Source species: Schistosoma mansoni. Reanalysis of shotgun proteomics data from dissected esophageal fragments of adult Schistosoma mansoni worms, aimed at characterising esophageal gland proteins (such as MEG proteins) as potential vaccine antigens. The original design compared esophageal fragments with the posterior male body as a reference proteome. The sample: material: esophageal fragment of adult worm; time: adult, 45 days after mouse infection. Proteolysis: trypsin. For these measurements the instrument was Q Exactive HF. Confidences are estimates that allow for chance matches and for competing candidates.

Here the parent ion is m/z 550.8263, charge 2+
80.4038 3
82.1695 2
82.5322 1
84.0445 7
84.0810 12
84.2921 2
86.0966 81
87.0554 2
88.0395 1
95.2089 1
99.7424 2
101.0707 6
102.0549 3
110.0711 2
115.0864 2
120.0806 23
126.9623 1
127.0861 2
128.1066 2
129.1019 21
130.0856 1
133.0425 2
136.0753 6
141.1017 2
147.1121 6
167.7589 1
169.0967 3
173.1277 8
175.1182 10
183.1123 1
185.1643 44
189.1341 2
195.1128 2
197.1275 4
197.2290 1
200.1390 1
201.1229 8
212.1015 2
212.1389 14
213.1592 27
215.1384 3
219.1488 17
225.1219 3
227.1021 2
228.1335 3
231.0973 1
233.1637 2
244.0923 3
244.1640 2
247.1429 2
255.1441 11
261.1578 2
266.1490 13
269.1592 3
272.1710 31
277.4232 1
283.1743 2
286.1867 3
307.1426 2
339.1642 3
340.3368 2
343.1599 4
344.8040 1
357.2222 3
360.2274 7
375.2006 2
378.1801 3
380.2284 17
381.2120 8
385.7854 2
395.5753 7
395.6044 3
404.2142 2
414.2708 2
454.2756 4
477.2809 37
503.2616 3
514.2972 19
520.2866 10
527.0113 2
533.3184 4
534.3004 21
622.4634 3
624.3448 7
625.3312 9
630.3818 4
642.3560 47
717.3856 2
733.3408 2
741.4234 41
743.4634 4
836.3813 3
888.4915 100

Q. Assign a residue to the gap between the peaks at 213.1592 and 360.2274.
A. Observed 147.0682, residue mass 147.0684, matched to phenylalanine (F).

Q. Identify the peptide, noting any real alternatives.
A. VIFVQLEPR
Match confidence: 0.99

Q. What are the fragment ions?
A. 84.04 (imm. E-H2O); 86.10 (imm. L/I); 101.07 (imm. Q); 102.05 (imm. E); 120.08 (imm. F); 175.12 (y1); 185.16 (a2); 200.14 (internal VQ-CO); 213.16 (b2); 219.15 (internal FV-CO); 227.10 (internal EP); 228.13 (internal VQ); 233.16 (internal IF-CO); 247.14 (internal FV); 255.14 (y2-NH3); 261.16 (internal IF); 272.17 (y2); 360.23 (b3); 375.20 (internal FVQ); 514.30 (y4); 624.34 (y5-H2O); 625.33 (y5-NH3); 642.36 (y5); 741.42 (y6); 888.49 (y7)

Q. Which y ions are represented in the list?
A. y1, y2, y4, y5, y6 and y7.

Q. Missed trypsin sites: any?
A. Zero.